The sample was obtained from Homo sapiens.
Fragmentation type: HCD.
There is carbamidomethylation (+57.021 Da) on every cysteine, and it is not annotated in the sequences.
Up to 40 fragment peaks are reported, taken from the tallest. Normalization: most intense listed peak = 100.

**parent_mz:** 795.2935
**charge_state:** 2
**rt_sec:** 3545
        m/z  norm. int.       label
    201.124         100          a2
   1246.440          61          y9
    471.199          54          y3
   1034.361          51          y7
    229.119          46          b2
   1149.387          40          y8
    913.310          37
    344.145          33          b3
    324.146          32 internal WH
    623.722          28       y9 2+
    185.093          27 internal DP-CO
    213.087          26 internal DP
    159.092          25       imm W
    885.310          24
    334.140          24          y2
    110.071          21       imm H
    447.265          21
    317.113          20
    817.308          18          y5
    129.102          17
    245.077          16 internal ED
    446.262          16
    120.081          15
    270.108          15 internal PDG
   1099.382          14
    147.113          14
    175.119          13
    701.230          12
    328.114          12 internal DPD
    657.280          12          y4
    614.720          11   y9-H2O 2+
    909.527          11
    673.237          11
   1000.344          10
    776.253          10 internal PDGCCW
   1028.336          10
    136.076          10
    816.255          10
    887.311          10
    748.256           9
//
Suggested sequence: VEDPDGCCWHWE
Certainty: 99%
Modifications: only the fixed ones
Elemental formula: C68H88N18O23S2
Mass error: +0.8 ppm
Share of listed intensity explained: 70%
Cleavages seen: 8 of 11
Neutral mass: 1588.572 Da
Order taken from the database: V1-E2, G6-C7, W11-E12